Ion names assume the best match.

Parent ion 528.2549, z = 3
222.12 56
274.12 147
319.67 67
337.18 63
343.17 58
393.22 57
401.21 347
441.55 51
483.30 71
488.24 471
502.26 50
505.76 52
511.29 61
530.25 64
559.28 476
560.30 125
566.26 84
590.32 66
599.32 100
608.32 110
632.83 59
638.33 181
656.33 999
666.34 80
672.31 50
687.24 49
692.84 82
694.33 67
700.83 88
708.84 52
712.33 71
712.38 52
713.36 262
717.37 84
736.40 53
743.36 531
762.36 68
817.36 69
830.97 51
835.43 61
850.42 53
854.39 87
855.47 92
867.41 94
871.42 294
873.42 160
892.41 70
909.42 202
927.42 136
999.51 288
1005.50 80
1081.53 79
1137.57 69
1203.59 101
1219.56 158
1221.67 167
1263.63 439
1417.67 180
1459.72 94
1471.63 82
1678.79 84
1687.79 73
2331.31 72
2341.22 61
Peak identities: y3 = 401.21, y4 = 488.24, y5 = 559.28, y6 = 656.33, y7 = 743.36, y8 = 871.42, y9 = 999.51, b5 = 712.33, b7 = 927.42, y6-H2O = 638.33, y6-H2O^2 = 319.67, y8-NH3 = 854.39, b5-H2O = 694.33, b7-H2O = 909.42
Putative IDs:
- DW[+31.9898]HLKQSPASPER - fair
Measured neutral mass: 1581.743 Da

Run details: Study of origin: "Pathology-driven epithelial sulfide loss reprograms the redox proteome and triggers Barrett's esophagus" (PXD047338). Organism of origin: Homo sapiens. Recorded for this sample: material: esophageal biopsy. The peptides result from digestion with trypsin. Data acquired on timsTOF Pro 2.